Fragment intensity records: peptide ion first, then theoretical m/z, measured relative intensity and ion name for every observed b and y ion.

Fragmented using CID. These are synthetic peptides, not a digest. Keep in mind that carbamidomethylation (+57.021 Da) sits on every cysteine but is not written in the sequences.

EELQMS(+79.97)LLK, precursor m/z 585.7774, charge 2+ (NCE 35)
-----
    259.09 : 90 <b2>
    260.20 : 120 <y2>
    336.16 : 20 <y5(2+)>
    372.18 : 50 <b3>
    373.28 : 90 <y3>
    400.19 : 120 <y6(2+)>
    456.73 : 480 <y7(2+)>
    500.24 : 80 <b4>
    521.26 : 40 <y8(2+)>
    540.28 : 819 <y4>
    631.28 : 40 <b5>
    671.32 : 999 <y5>
    798.27 : 10 <b6>
    799.38 : 170 <y6>
    911.36 : 20 <b7>
    912.46 : 190 <y7>
    1024.44 : 30 <b8>
    1041.51 : 20 <y8>
-----

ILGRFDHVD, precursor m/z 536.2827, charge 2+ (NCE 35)
-----
    227.18 : 31 <b2>
    233.11 : 72 <y2>
    370.17 : 51 <y3>
    420.23 : 999 <b7(2+)>
    423.20 : 51 <y7(2+)>
    440.30 : 21 <b4>
    469.76 : 968 <b8(2+)>
    479.74 : 155 <y8(2+)>
    485.20 : 21 <y4>
    587.37 : 31 <b5>
    632.27 : 41 <y5>
    702.39 : 144 <b6>
    839.45 : 433 <b7>
    845.39 : 175 <y7>
    938.52 : 21 <b8>
    958.47 : 31 <y8>
-----

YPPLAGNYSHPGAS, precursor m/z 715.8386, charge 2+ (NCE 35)
-----
    261.12 : 90 <b2>
    331.16 : 200 <y4>
    358.18 : 20 <b3>
    468.22 : 40 <y5>
    471.26 : 100 <b4>
    542.30 : 190 <b5>
    555.25 : 50 <y6>
    585.78 : 519 <y12(2+)>
    599.32 : 40 <b6>
    627.80 : 30 <b12(2+)>
    634.31 : 999 <y13(2+)>
    663.32 : 210 <b13(2+)>
    832.36 : 50 <y8>
    876.43 : 30 <b8>
    889.38 : 380 <y9>
    960.42 : 270 <y10>
    963.46 : 20 <b9>
    1073.50 : 50 <y11>
    1100.52 : 310 <b10>
    1170.55 : 899 <y12>
-----

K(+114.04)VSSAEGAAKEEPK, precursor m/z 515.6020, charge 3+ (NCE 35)
-----
    244.17 : 220 <y2>
    315.68 : 10 <y5(2+)>
    342.21 : 100 <b2>
    351.20 : 30 <y6(2+)>
    373.21 : 20 <y3>
    387.19 : 20 <b7(2+)>
    415.22 : 160 <y8(2+)>
    429.25 : 30 <b3>
    458.23 : 20 <b9(2+)>
    479.75 : 20 <y9(2+)>
    558.78 : 80 <y11(2+)>
    586.80 : 30 <b11(2+)>
    587.31 : 70 <b5>
    602.30 : 999 <y12(2+)>
    630.35 : 60 <y5>
    651.83 : 559 <y13(2+)>
    699.85 : 20 <b13(2+)>
    701.38 : 50 <y6>
    716.36 : 180 <b6>
    773.38 : 20 <b7>
    829.44 : 30 <y8>
    844.42 : 20 <b8>
    915.45 : 30 <b9>
-----

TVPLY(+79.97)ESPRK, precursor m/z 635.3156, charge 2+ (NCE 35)
-----
    400.27 : 10 <y3>
    487.30 : 10 <y4>
    535.26 : 999 <y8(2+)>
    616.34 : 10 <y5>
    859.37 : 20 <y6>
    1069.51 : 90 <y8>
-----

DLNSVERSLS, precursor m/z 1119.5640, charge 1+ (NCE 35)
-----
    462.27 : 80 <y4>
    658.30 : 10 <b6>
    690.38 : 20 <y6>
    777.41 : 40 <y7>
    814.41 : 110 <b7>
    891.45 : 40 <y8>
    901.44 : 80 <b8>
    1004.54 : 999 <y9>
    1014.52 : 200 <b9>
-----

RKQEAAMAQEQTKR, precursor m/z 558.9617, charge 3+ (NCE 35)
-----
    175.12 : 140 <y1>
    202.63 : 40 <y3(2+)>
    266.66 : 30 <y4(2+)>
    271.66 : 20 <b4(2+)>
    285.20 : 50 <b2>
    303.21 : 90 <y2>
    307.17 : 90 <b5(2+)>
    331.19 : 50 <y5(2+)>
    342.69 : 170 <b6(2+)>
    395.21 : 130 <y6(2+)>
    404.26 : 270 <y3>
    408.21 : 190 <b7(2+)>
    413.26 : 220 <b3>
    430.73 : 340 <y7(2+)>
    443.73 : 100 <b8(2+)>
    496.25 : 310 <y8(2+)>
    507.76 : 210 <b9(2+)>
    531.77 : 90 <y9(2+)>
    532.32 : 679 <y4>
    542.30 : 260 <b4>
    567.29 : 80 <y10(2+)>
    572.28 : 120 <b10(2+)>
    613.34 : 230 <b5>
    631.81 : 20 <y11(2+)>
    636.31 : 110 <b11(2+)>
    661.36 : 999 <y5>
    684.38 : 450 <b6>
    686.84 : 100 <b12(2+)>
    695.84 : 50 <y12(2+)>
    750.88 : 250 <b13(2+)>
    759.89 : 270 <y13(2+)>
    789.42 : 839 <y6>
    815.42 : 310 <b7>
    860.46 : 589 <y7>
    886.46 : 270 <b8>
    991.50 : 150 <y8>
    1014.51 : 80 <b9>
    1062.54 : 50 <y9>
    1143.56 : 60 <b10>
-----